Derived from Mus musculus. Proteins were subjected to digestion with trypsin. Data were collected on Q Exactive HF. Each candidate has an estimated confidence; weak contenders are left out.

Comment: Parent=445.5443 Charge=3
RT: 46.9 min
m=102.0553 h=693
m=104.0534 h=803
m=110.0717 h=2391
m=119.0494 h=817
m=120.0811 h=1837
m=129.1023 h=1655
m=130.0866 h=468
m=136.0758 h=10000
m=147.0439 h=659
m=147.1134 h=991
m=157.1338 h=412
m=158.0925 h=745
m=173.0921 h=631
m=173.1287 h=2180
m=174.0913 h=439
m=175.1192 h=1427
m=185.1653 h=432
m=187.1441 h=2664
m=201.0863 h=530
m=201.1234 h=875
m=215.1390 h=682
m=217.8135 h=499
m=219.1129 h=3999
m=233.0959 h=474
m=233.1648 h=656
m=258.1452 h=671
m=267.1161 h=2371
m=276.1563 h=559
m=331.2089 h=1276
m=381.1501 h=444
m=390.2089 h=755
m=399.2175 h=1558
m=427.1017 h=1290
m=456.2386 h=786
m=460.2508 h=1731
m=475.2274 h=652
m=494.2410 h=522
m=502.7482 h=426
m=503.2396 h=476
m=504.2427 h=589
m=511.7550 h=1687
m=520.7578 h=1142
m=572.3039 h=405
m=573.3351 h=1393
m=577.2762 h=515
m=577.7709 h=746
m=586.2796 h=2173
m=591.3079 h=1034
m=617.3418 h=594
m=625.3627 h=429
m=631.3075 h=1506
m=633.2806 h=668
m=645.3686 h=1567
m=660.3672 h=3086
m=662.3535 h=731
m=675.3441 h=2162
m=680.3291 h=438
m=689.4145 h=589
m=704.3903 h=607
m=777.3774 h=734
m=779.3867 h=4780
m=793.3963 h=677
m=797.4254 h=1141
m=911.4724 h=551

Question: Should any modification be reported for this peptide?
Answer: No.

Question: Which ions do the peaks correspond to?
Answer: 175.1192 -> y1 +R, 331.2089 -> y3 +GV, 460.2508 -> y4 +E, 573.3351 -> y5 +I, 660.3672 -> y6 +S, 797.4254 -> y7 +H, 399.2175 -> y7^2, 911.4724 -> y8 +N, 456.2386 -> y8^2, 520.7578 -> y9^2 +E, 586.2796 -> y10^2 +M, 158.0925 -> y1-NH3, 390.2089 -> y7-H2O^2, 511.7550 -> y9-H2O^2, 577.2762 -> y10-H2O^2, 577.7709 -> y10-NH3^2, 267.1161 -> a2, 173.1287 -> internal SI-CO, 201.1234 -> internal SI, 381.1501 -> internal ENH, 102.0553 -> Imm-E, 104.0534 -> Imm-M, 110.0717 -> Imm-H, 136.0758 -> Imm-Y

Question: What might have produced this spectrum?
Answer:
1. YMENHSIEGVR (confidence 99%)

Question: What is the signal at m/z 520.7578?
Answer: At m/z 520.7578: y9^2, corresponding to the last 9 residues (ENHSIEGVR), charge 2+.

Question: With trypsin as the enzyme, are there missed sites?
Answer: None were missed.

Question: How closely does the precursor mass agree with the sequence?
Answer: +1.9 ppm, based on a calculated m/z of 445.5434.